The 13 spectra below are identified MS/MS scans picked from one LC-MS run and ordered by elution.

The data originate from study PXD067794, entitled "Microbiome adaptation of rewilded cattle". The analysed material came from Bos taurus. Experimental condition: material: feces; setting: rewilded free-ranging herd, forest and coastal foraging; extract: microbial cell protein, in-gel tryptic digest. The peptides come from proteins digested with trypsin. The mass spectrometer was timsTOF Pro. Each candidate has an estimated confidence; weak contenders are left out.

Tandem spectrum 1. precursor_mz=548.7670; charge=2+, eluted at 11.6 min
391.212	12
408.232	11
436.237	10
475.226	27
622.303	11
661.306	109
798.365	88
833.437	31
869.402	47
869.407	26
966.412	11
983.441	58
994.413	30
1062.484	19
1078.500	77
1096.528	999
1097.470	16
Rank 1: LNAHWNGER [99%]
Labelled peaks: 475.226 -> y4 | 661.306 -> y5 | 798.365 -> y6 | 869.402 -> y7 | 983.441 -> y8 | 966.412 -> y8-NH3 | 1096.528 -> p

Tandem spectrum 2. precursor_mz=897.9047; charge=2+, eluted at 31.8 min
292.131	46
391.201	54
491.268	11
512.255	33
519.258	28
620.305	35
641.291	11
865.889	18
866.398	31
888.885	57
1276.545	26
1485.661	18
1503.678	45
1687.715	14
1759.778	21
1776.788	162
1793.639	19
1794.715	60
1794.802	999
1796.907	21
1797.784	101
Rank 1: YQVQTQENYEAFM(+15.99)K [90%]
Labelled peaks: 512.255 -> y4 | 641.291 -> y5 | 1276.545 -> y10 | 1503.678 -> y12 | 292.131 -> b2 | 391.201 -> b3 | 519.258 -> b4 | 620.305 -> b5 | 1485.661 -> y12-H2O | 888.885 -> p-H2O²⁺ | 1794.802 -> p

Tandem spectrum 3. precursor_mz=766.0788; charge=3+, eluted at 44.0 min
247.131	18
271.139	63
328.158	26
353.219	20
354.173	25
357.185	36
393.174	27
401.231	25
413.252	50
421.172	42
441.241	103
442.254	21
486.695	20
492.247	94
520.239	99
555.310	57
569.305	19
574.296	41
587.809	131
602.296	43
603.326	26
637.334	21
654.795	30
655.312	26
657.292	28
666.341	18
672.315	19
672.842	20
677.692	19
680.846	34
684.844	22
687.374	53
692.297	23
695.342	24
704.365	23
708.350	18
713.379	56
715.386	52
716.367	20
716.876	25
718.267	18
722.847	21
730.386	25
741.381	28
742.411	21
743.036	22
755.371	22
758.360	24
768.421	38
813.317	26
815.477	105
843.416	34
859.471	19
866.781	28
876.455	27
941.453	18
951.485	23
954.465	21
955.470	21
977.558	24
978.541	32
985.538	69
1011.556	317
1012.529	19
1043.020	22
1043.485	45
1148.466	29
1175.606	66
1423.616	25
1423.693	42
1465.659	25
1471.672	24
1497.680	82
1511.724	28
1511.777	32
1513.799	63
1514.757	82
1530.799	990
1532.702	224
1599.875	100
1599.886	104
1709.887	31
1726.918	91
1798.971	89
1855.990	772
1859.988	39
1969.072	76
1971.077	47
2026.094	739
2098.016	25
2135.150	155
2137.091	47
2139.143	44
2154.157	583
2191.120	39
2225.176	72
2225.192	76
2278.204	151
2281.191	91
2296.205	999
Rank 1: AAQGLGAQGLLLSRENEDQVVK [90%]
Labelled peaks: 602.296 -> y10²⁺ | 715.386 -> y12²⁺ | 1599.875 -> y14 | 1798.971 -> y16 | 1855.990 -> y17 | 1969.072 -> y18 | 2026.094 -> y19 | 2154.157 -> y20 | 2225.192 -> y21 | 271.139 -> b3 | 328.158 -> b4 | 441.241 -> b5 | 569.305 -> b7 | 413.252 -> a5

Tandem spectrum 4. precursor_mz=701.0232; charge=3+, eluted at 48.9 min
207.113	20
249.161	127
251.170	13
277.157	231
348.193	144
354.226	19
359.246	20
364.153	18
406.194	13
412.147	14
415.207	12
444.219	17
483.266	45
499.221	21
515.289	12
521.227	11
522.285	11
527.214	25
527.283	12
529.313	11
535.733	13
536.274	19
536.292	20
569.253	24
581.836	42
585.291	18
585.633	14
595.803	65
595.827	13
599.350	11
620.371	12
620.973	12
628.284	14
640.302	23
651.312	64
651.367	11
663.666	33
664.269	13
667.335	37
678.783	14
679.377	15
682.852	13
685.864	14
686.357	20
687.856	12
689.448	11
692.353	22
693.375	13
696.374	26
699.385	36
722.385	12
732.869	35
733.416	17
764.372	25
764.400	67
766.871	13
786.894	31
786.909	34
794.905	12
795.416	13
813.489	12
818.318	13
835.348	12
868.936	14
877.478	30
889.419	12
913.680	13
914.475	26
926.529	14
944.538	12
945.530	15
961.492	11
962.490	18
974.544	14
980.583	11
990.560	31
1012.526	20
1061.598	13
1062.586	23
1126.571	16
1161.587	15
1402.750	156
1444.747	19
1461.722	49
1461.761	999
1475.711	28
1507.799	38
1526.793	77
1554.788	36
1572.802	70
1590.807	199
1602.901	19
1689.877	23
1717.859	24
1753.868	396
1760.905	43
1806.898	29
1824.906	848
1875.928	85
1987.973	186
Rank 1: LYAYEPSDTALLLDNM(+15.99)KK [99%]
Labelled peaks: 536.292 -> y4 | 651.312 -> y5 | 764.400 -> y6 | 877.478 -> y7 | 990.560 -> y8 | 1061.598 -> y9 | 581.836 -> y10²⁺ | 682.852 -> y12²⁺ | 1461.761 -> y13 | 1590.807 -> y14 | 1753.868 -> y15 | 585.291 -> y15³⁺ | 1824.906 -> y16 | 1987.973 -> y17 | 277.157 -> b2 | 348.193 -> b3 | 640.302 -> b5 | 813.489 -> y7-CH4SO | 1444.747 -> y13-NH3 | 722.385 -> y13-H2O²⁺ | 1572.802 -> y14-H2O | 786.894 -> y14-H2O²⁺ | 1689.877 -> y15-CH4SO | 868.936 -> y15-NH3²⁺ | 1760.905 -> y16-CH4SO | 1806.898 -> y16-H2O | 249.161 -> a2 | 364.153 -> internal AYE | 527.214 -> internal YAYE

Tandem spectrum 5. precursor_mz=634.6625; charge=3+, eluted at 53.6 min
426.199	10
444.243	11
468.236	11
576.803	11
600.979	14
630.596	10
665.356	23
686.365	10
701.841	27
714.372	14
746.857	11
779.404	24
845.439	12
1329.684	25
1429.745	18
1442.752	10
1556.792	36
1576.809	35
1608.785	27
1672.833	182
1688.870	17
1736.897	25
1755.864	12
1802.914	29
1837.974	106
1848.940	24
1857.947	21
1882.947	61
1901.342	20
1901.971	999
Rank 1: TKDDIIM(+15.99)YEIRDVFK [99%]
Labelled peaks: 1329.684 -> y10 | 665.356 -> y10²⁺ | 1442.752 -> y11 | 779.404 -> y12²⁺ | 1672.833 -> y13 | 600.979 -> y14³⁺ | 686.365 -> b6 | 1608.785 -> b13 | 1755.864 -> b14 | 746.857 -> b12-NH3²⁺ | 1901.971 -> p

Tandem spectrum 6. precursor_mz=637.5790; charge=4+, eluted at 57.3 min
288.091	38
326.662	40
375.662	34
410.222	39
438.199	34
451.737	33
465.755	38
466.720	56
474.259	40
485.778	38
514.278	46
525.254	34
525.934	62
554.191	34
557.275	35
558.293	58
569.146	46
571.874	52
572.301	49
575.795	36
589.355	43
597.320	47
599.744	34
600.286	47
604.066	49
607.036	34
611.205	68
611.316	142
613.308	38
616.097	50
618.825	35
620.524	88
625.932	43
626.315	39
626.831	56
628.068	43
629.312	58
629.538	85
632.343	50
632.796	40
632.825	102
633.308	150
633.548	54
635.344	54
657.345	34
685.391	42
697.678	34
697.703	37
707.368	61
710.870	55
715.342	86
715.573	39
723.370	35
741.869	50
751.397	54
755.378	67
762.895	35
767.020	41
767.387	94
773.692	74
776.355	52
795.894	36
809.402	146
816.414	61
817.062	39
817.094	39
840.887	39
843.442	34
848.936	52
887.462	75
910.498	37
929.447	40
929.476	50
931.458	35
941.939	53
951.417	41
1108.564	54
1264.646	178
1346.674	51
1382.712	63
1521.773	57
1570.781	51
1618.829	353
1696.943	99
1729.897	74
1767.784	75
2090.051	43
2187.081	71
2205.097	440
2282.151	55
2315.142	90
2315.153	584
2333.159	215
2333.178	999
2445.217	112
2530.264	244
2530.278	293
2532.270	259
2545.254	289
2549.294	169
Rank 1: TLQNTKDQPTIDKIFQDLDADK [90%]
Labelled peaks: 710.870 -> y12²⁺ | 1521.773 -> y13 | 1618.829 -> y14 | 931.458 -> y16²⁺ | 697.703 -> y18³⁺ | 2205.097 -> y19 | 2333.159 -> y20 | 558.293 -> b5 | 929.476 -> b8 | 1729.897 -> y15-NH3 | 2187.081 -> y19-H2O | 2315.153 -> y20-H2O

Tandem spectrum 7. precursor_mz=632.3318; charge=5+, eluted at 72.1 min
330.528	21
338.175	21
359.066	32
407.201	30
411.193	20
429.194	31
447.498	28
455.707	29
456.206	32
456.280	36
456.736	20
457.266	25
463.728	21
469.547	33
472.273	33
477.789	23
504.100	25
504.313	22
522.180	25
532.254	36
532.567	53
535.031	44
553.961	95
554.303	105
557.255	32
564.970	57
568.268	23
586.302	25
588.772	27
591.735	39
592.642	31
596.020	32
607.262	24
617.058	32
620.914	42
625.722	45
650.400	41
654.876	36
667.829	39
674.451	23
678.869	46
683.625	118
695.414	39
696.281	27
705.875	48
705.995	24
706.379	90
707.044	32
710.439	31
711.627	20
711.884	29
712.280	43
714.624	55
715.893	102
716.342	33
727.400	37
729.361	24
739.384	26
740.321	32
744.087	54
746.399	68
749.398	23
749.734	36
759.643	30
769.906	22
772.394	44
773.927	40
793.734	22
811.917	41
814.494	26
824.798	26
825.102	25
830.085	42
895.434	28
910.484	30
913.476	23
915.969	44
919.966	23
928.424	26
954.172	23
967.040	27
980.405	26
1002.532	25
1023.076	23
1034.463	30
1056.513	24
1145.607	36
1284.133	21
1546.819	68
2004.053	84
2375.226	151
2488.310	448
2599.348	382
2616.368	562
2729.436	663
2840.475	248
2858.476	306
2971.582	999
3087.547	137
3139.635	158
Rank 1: ADLEIQIEELTKDLHLLQKEHEEEVR [90%]
Labelled peaks: 1546.819 -> y12 | 553.961 -> y13³⁺ | 2004.053 -> y16 | 1002.532 -> y16²⁺ | 706.379 -> y17³⁺ | 749.398 -> y18³⁺ | 2375.226 -> y19 | 2488.310 -> y20 | 2616.368 -> y21 | 2729.436 -> y22 | 910.484 -> y22³⁺ | 2858.476 -> y23 | 2971.582 -> y24 | 429.194 -> b4 | 455.707 -> y7-NH3²⁺ | 2599.348 -> y21-NH3 | 2840.475 -> y23-H2O | 411.193 -> b4-H2O | 895.434 -> b8-NH3 | 456.206 -> y7-NH3²⁺ iso1 | 749.734 -> y18³⁺ iso1

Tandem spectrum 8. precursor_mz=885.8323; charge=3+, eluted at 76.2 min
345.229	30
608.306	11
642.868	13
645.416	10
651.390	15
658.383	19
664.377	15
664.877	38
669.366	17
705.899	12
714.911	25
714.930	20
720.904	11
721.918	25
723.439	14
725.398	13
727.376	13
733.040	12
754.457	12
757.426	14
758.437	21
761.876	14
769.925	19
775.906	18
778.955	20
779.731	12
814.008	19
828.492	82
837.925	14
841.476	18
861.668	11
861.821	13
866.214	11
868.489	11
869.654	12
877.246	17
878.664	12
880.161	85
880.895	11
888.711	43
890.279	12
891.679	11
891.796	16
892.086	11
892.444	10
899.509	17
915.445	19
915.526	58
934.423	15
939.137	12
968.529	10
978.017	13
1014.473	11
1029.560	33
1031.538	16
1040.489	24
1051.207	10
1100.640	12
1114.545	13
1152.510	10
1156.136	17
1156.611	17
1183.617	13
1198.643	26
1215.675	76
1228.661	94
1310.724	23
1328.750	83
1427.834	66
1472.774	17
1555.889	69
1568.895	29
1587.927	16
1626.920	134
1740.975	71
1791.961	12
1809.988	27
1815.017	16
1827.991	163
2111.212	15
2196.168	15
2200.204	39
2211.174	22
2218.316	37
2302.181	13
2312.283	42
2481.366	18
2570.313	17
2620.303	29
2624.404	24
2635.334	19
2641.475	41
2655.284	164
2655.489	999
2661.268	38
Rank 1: LKSIDNGIFVQLVQANSPSSLVGLR [90%]
Labelled peaks: 345.229 -> y3 | 828.492 -> y8 | 915.526 -> y9 | 1029.560 -> y10 | 1228.661 -> y12 | 664.377 -> y13²⁺ | 720.904 -> y14²⁺ | 1568.895 -> y15 | 1815.017 -> y17 | 841.476 -> b8 | 1215.675 -> b11 | 1328.750 -> b12 | 664.877 -> b12²⁺ | 1427.834 -> b13 | 1555.889 -> b14 | 1626.920 -> b15 | 1740.975 -> b16 | 1827.991 -> b17 | 1156.136 -> b22²⁺ | 2481.366 -> b24 | 899.509 -> y17-NH3²⁺ | 2196.168 -> y21-H2O | 1198.643 -> b11-NH3 | 1310.724 -> b12-H2O | 705.899 -> b13-NH3²⁺ | 769.925 -> b14-NH3²⁺ | 1809.988 -> b17-H2O | 880.161 -> p-NH3³⁺ | 2655.489 -> p

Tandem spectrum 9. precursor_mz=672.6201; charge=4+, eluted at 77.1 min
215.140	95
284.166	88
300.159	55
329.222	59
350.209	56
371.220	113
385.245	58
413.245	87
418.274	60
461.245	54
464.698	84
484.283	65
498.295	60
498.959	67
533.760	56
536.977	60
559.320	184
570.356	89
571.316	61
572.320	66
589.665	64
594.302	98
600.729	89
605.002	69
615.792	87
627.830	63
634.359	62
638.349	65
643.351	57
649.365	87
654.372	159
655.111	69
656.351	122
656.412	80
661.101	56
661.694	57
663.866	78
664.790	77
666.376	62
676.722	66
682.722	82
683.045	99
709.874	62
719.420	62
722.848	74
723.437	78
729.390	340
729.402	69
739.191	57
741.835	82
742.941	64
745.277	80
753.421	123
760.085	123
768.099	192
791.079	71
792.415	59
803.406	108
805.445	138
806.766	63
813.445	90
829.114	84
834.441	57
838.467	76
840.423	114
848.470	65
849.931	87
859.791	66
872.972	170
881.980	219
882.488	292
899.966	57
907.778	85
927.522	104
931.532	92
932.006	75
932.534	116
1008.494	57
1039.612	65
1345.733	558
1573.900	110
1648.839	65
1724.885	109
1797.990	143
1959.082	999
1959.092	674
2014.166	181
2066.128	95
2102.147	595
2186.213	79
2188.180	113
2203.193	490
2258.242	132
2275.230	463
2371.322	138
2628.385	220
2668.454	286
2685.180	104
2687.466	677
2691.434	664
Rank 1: IGEIATGSPVSTELGHVLIEISSIHK [90%]
Labelled peaks: 571.316 -> y5 | 813.445 -> y7 | 1039.612 -> y9 | 723.437 -> y13²⁺ | 838.467 -> y15²⁺ | 559.320 -> y15³⁺ | 881.980 -> y16²⁺ | 931.532 -> y17²⁺ | 1959.092 -> y18 | 682.722 -> y19³⁺ | 2275.230 -> y22 | 300.159 -> b3 | 413.245 -> b4 | 484.283 -> b5 | 729.390 -> b8 | 1648.839 -> b17 | 872.972 -> y16-H2O²⁺ | 2258.242 -> y22-NH3 | 2371.322 -> y23-NH3 | 2186.213 -> b22-H2O | 385.245 -> a4 | 2687.466 -> p | 882.488 -> y16²⁺ iso1

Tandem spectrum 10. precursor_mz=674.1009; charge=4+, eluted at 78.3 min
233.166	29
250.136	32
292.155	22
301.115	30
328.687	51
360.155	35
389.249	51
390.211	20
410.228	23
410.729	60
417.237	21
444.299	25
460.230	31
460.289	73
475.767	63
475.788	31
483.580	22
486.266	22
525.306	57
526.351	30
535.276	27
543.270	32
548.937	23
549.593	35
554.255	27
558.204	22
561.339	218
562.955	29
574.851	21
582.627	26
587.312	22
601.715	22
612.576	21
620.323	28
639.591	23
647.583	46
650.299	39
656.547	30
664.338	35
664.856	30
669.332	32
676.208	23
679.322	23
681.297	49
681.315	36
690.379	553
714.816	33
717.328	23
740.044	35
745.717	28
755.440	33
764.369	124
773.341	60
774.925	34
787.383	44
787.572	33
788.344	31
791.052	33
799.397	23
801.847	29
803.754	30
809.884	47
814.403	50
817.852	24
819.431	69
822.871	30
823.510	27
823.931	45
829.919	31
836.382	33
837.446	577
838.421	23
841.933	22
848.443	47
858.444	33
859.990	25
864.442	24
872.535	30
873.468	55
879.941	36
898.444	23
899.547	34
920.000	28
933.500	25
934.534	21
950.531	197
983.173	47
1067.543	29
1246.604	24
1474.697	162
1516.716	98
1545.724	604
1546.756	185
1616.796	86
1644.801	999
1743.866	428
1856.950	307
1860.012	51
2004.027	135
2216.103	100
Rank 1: VKEDEDDKTVSDLAVVLFETATLR [90%]
Labelled peaks: 389.249 -> y3 | 460.289 -> y4 | 561.339 -> y5 | 690.379 -> y6 | 837.446 -> y7 | 950.531 -> y8 | 475.767 -> y8²⁺ | 525.306 -> y9²⁺ | 681.315 -> b12²⁺ | 1474.697 -> b13 | 1545.724 -> b14 | 1644.801 -> b15 | 548.937 -> b15³⁺ | 1743.866 -> b16 | 1856.950 -> b17 | 2004.027 -> b18 | 819.431 -> y7-H2O | 410.228 -> y7-H2O²⁺ | 933.500 -> y8-NH3 | 764.369 -> b14-H2O²⁺ | 814.403 -> b15-NH3²⁺ | 2216.103 -> b20-H2O | 1616.796 -> a15

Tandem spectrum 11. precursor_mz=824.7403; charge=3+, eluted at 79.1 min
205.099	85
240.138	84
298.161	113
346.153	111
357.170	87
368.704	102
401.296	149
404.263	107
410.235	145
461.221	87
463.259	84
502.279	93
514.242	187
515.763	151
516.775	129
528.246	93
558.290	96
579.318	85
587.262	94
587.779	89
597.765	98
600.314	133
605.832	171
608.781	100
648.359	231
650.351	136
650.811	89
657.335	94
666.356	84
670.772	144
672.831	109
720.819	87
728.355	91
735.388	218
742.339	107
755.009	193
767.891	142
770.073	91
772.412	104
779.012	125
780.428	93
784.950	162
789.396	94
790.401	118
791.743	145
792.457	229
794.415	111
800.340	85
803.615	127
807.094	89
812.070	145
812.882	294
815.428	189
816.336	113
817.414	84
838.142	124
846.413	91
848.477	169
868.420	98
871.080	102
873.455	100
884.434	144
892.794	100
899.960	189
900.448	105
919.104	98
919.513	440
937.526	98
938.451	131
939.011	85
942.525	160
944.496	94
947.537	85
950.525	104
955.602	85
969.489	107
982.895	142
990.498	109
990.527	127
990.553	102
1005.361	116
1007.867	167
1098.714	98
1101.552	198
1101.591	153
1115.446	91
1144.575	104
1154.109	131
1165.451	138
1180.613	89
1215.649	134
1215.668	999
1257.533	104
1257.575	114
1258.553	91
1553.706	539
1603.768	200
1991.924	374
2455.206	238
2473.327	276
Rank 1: LPM(+15.99)FSQFAGFDPQAALSEIATSK [90%]
Labelled peaks: 648.359 -> y6 | 735.388 -> y7 | 848.477 -> y8 | 919.513 -> y9 | 990.553 -> y10 | 1215.649 -> y12 | 767.891 -> y15²⁺ | 938.451 -> b8 | 1257.575 -> b11 | 1553.706 -> b14 | 502.279 -> y5-NH3 | 1101.591 -> y11-NH3 | 657.335 -> y13-NH3²⁺ | 794.415 -> y16-H2O²⁺ | 868.420 -> y17-NH3²⁺

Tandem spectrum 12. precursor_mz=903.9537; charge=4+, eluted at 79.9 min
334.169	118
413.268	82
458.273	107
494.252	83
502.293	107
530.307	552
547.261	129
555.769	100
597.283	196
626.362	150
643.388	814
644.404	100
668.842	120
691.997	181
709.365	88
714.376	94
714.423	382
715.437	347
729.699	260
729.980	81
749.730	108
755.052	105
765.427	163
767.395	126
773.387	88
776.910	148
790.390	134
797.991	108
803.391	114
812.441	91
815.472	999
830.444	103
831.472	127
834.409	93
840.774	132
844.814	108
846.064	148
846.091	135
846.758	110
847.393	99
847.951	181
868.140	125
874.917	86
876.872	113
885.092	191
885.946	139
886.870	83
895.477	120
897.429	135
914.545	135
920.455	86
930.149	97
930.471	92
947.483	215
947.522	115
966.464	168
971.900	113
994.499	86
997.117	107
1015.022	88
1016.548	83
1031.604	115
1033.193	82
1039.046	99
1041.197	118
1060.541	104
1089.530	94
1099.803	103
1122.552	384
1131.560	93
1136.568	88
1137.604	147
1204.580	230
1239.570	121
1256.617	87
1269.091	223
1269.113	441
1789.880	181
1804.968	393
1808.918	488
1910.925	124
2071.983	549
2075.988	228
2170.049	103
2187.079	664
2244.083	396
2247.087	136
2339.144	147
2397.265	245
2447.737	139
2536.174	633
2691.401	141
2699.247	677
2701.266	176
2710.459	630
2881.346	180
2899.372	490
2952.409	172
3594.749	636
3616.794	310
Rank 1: DSADGFLKIPSKM(+15.99)DFELYLGYEYVTALQNLR [90%]
Labelled peaks: 530.307 -> y4 | 643.388 -> y5 | 714.423 -> y6 | 815.472 -> y7 | 914.545 -> y8 | 1137.604 -> y29³⁺ | 834.409 -> b8 | 947.483 -> b9 | 1131.560 -> b11 | 1910.925 -> b17 | 691.997 -> b18³⁺ | 2187.079 -> b19 | 729.699 -> b19³⁺ | 2244.083 -> b20 | 1122.552 -> b20²⁺ | 2536.174 -> b22 | 846.064 -> b22³⁺ | 2699.247 -> b23 | 2899.372 -> b25 | 626.362 -> y5-NH3 | 930.471 -> b9-NH3 | 2170.049 -> b19-NH3 | 2881.346 -> b25-H2O | 2952.409 -> b26-H2O

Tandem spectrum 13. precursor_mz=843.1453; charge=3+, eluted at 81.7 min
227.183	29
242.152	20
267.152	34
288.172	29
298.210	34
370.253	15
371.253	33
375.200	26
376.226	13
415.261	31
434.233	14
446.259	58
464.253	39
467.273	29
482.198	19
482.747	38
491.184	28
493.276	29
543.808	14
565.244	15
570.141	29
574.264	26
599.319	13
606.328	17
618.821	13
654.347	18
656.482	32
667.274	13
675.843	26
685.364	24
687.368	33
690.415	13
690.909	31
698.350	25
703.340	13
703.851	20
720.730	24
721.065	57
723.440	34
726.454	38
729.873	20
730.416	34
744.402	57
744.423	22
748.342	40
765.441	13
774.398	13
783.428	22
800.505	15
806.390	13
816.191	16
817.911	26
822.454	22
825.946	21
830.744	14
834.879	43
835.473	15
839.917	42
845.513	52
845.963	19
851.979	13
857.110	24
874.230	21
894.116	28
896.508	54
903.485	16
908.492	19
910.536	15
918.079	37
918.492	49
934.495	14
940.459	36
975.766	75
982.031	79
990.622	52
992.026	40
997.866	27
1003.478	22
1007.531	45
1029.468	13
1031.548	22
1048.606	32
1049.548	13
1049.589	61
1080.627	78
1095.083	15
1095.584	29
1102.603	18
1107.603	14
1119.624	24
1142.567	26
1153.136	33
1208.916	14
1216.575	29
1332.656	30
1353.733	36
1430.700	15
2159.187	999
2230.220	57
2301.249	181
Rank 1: ILAAPVELALVIM(+15.99)KDLSQNFPTK [85%] / something unlisted [15%]
Labelled peaks: 606.328 -> y5 | 934.495 -> y8 | 982.031 -> y17²⁺ | 1031.548 -> y18²⁺ | 2159.187 -> y19 | 2230.220 -> y20 | 2301.249 -> y21 | 298.210 -> b3 | 851.979 -> y15-H2O²⁺ | 908.492 -> y16-H2O²⁺ | 845.513 -> b16-NH3²⁺